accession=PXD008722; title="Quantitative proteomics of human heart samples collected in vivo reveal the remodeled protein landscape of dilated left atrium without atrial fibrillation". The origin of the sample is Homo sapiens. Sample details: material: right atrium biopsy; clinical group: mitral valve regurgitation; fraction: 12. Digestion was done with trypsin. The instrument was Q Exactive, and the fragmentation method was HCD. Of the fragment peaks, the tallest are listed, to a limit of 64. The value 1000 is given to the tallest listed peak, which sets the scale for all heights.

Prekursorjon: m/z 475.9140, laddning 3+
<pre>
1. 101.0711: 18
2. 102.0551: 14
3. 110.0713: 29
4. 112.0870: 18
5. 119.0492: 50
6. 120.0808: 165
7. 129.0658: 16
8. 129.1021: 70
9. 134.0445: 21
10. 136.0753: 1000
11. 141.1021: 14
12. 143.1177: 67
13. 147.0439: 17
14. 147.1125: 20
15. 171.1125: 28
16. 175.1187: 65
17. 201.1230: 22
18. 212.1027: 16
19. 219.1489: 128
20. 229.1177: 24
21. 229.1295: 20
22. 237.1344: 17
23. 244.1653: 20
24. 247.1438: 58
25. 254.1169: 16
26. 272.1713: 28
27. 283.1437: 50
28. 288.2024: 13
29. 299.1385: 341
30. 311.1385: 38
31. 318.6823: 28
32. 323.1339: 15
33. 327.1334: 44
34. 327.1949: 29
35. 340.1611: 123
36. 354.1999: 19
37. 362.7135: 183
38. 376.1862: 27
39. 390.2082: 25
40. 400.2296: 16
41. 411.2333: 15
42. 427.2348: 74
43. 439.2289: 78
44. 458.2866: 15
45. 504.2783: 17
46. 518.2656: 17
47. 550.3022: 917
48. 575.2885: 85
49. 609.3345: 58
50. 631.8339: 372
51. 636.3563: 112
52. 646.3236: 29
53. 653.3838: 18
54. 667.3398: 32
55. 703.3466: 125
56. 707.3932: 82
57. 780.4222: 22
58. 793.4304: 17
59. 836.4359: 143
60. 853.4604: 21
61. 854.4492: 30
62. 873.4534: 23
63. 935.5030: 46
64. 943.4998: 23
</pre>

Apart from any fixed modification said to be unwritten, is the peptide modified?
No reportable modification.

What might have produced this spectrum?
YYFVEAPRQPR, probability 99%

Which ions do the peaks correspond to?
101.07 is Q immonium; 102.06 is E immonium; 112.09 is R-NH3 immonium; 120.08 is F immonium; 136.08 is Y immonium; 175.12 is y1; 201.12 is int(VE-CO); 219.15 is int(FV-CO); 229.12 is int(VE); 247.14 is int(FV); 272.17 is y2; 283.14 is int(YF-CO); 299.14 is a2; 311.14 is int(YF); 318.68 is y5-NH3^2+; 327.13 is b2; 327.19 is y5^2+; 354.20 is y6-NH3^2+; 362.71 is y6^2+; 376.19 is int(FVE); 400.23 is y3; 427.23 is y7^2+; 550.30 is y9^2+; 631.83 is y10^2+; 636.36 is y5-NH3; 653.38 is y5; 707.39 is y6-NH3; 836.44 is y7-NH3; 853.46 is y7; 935.50 is y8-NH3